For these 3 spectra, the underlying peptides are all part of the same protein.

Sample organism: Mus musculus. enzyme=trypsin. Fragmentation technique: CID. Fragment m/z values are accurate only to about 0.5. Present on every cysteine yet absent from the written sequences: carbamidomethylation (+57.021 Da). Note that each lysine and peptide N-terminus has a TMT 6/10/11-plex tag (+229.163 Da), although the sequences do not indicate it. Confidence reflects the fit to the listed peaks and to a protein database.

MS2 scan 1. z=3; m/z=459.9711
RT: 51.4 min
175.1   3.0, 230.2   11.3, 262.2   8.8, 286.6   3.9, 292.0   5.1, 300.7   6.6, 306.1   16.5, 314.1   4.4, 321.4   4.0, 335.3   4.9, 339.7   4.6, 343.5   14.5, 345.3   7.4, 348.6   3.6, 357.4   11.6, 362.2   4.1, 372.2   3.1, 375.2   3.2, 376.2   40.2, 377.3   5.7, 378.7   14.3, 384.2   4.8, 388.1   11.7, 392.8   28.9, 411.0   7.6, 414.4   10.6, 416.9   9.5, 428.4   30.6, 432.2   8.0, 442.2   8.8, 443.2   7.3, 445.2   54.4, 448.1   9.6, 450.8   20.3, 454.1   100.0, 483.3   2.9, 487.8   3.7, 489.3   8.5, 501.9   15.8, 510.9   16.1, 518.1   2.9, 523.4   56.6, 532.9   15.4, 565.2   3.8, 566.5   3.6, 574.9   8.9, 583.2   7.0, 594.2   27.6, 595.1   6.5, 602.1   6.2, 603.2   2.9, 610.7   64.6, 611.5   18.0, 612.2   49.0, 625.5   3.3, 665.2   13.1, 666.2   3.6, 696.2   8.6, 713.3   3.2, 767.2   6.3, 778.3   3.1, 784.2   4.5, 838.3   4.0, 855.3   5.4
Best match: RITLAAFK
How sure: secure
Assignments:
prec-H2O+++: 454.1
y2: 523.4
y1: 376.2
b6++: 428.4
b5++: 392.8
y3: 594.2
b7++: 501.9
y4: 665.2
b4++: 357.4
y2++: 262.2
y3 13C: 595.1
y1 13C: 377.3
y4 13C: 666.2
y5: 778.3

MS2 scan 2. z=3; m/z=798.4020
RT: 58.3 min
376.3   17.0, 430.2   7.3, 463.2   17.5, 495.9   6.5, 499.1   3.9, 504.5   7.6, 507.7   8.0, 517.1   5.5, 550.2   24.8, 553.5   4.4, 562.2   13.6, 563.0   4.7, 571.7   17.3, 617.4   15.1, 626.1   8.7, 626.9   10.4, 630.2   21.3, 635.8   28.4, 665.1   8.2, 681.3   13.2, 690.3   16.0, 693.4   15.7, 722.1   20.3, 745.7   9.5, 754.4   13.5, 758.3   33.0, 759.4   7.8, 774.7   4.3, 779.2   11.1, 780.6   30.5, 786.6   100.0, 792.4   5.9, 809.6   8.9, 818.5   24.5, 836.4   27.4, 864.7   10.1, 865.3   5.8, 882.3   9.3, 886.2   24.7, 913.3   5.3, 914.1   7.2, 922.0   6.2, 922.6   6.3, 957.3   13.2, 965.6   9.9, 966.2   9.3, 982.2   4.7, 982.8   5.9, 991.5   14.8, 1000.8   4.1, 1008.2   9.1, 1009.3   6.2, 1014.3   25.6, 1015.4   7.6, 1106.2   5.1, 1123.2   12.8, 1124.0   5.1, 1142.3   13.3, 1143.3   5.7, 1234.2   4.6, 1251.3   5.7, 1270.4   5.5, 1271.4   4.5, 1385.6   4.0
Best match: SLSLQQQQQDGDNGDSSK
How sure: secure
Assignments:
b5: 758.3
b9++: 635.8
y6 or b13++: 836.4
b7: 1014.3
y3: 550.2
b6: 886.2
y13++: 818.5
b4: 630.2
y5: 722.1
y2: 463.2
y1: 376.3
y11++: 690.3
b10++: 693.4
y9++: 562.2
y12++: 754.4
b8: 1142.3
y11-H2O++: 681.3
y9: 1123.2
b12++: 779.2
b14++: 864.7
b16++: 965.6
y14++: 882.3
y8: 1008.2
y10++: 626.1
y4: 665.1
b5 13C: 759.4
y8++: 504.5
b7 13C: 1015.4
b2: 430.2
prec-H2O+++: 792.4
y10: 1251.3
b8 13C: 1143.3
b9: 1270.4
b3: 517.1
b15-H2O++: 913.3
y9 13C: 1124.0
y16++: 982.2
b9 13C: 1271.4
b10: 1385.6
b3-H2O: 499.1

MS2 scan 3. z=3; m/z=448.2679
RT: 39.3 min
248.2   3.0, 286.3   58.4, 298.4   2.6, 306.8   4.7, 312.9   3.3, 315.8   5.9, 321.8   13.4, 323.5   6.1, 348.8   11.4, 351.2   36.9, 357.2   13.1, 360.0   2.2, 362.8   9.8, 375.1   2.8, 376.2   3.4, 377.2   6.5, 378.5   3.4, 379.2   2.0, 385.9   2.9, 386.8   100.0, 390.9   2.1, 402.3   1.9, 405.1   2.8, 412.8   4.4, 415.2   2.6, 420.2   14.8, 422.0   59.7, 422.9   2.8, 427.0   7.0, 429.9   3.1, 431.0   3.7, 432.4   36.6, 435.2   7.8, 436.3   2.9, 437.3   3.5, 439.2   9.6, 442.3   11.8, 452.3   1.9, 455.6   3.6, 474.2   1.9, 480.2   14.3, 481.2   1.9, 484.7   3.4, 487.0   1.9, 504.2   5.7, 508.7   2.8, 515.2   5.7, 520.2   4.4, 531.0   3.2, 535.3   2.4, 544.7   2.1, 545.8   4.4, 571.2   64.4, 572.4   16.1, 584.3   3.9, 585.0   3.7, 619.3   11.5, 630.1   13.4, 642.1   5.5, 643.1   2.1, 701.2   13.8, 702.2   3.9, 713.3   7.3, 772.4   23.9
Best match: AETVAAPVTVR
How sure: secure
Assignments:
b6++: 386.8
y5: 571.2
y5++: 286.3
b5++: 351.2
b6: 772.4
y5 13C: 572.4
b5: 701.2
y6++: 321.8
b4: 630.1
y7++: 357.2
prec-H2O+++: 442.3
y7: 713.3
b5 13C: 702.2
y3: 375.1
y4: 474.2

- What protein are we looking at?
  Ubiquitin carboxyl-terminal hydrolase 47 (Usp47, Q8BY87).

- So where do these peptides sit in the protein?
  AETVAAPVTVR (725-735), SLSLQQQQQDGDNGDSSK (882-899), RITLAAFK (1060-1067).

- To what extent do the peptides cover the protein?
  The sequence coverage is 37 of 1376 residues, equal to 3%.